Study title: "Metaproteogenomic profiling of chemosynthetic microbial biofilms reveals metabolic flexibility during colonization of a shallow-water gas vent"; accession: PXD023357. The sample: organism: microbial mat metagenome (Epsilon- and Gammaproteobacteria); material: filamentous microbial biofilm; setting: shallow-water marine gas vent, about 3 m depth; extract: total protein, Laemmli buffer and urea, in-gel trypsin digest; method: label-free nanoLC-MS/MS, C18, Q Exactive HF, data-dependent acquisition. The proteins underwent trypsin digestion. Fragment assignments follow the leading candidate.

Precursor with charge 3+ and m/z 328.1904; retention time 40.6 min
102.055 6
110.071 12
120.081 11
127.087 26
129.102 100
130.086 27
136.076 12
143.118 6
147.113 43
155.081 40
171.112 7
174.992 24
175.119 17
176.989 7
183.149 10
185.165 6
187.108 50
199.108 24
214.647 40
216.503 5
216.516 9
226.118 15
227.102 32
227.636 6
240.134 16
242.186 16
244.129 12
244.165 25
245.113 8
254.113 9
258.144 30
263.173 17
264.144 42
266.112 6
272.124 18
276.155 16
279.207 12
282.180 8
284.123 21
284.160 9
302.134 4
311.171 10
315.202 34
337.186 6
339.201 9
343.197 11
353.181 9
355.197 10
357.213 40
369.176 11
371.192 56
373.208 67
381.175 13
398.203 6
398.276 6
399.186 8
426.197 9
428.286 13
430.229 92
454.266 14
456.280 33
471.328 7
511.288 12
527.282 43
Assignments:
| m/z | ion |
|---|---|
| 147.113 | y1+ |
| 276.155 | y2+ |
| 373.208 | y3+ |
| 187.108 | y3++ |
| 430.229 | y4+ |
| 527.282 | y5+ |
| 264.144 | y5++ |
| 371.192 | y7++ |
| 242.186 | b2+ |
| 357.213 | b3+ |
| 456.280 | b4+ |
| 129.102 | y1-H2O+ |
| 130.086 | y1-NH3+ |
| 258.144 | y2-H2O+ |
| 355.197 | y3-H2O+ |
| 339.201 | b3-H2O+ |
| 428.286 | a4+ |
| 127.087 | internal PG-CO |
| 155.081 | internal PG |
| 199.108 | internal PE-CO |
| 227.102 | internal PE |
| 244.129 | internal KD |
| 266.112 | internal GPE-H2O |
| 284.123 | internal GPE |
| 343.197 | internal KDV |
| 369.176 | internal DVPG |
| 381.175 | internal PGPE |
| 102.055 | imm E |
Possible peptides:
#1 LKDVPGPEK [99%]
Mods: none | Chemical formula: C44H75N11O14 | Precursor mass error: -0.1 ppm | Matched intensity: 67% | Bonds covered: 7 of 8 | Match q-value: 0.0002 | Observed mass: 981.549 Da | Order not shown by the fragments: L1-K2